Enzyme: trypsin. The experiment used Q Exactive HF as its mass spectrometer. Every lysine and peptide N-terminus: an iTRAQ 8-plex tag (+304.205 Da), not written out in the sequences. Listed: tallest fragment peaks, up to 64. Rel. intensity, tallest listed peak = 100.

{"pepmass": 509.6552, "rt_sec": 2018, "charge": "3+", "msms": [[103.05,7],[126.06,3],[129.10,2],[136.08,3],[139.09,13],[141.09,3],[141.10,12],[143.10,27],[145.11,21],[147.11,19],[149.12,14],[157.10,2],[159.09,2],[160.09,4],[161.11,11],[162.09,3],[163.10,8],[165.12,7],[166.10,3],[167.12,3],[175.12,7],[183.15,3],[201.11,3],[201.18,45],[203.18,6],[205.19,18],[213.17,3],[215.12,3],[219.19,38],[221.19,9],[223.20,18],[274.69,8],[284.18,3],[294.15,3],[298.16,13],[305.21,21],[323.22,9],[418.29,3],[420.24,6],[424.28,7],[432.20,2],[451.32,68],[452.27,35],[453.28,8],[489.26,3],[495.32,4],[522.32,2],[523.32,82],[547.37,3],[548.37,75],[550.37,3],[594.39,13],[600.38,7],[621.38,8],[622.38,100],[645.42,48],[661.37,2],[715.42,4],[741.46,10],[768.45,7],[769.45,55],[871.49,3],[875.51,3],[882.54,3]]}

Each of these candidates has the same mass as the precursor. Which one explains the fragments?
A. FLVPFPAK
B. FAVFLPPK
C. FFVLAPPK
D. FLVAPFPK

The answer is B. Matched b and y ion counts: 1 for A, 9 for B, 6 for C and 3 for D.

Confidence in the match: 0.99
Labelled peaks:
622.38	b3
523.32	b2
548.37	y2
451.32	y1
769.45	b4
645.42	y3
305.21	cleaved tag
594.39	a3
741.46	a4
323.22	y3^2+
274.69	y2^2+
424.28	a1
495.32	a2
882.54	b5